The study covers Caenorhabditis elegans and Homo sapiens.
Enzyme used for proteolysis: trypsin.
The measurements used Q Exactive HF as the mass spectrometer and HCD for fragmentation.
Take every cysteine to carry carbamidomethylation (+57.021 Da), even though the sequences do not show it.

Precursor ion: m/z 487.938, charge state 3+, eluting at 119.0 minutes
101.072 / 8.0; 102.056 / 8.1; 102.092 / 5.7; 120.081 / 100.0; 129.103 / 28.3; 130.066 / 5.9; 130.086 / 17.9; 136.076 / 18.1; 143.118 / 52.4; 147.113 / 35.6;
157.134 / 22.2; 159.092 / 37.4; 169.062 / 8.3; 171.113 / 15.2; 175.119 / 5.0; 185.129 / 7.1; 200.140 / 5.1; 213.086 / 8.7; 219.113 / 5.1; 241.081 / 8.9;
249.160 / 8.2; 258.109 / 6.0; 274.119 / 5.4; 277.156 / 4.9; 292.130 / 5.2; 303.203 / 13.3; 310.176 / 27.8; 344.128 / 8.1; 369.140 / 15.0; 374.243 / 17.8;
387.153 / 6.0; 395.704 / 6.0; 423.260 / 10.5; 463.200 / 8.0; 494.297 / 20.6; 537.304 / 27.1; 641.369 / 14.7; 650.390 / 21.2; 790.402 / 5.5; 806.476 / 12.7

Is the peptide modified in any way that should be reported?
No, none.

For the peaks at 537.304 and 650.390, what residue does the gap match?
The separation is 113.086, consistent with leucine or isoleucine (L/I) at residue mass 113.084.

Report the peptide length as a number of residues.
Number of residues: 14.

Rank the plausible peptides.
GIEEQVGVIYAGVK
Estimated confidence: 99%
Alternative assignments: n/a

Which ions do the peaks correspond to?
{"y1": 147.113, "y3": 303.203, "y4": 374.243, "y5": 537.304, "y6": 650.390, "y8": 806.476, "b2": 171.113, "y1-H2O": 129.103, "y1-NH3": 130.086, "a2": 143.118, "int(YAG)": 292.130, "int(EEQ-H2O)": 369.140, "int(EEQ)": 387.153, "imm. Q": 101.072, "imm. E": 102.056, "imm. Y": 136.076}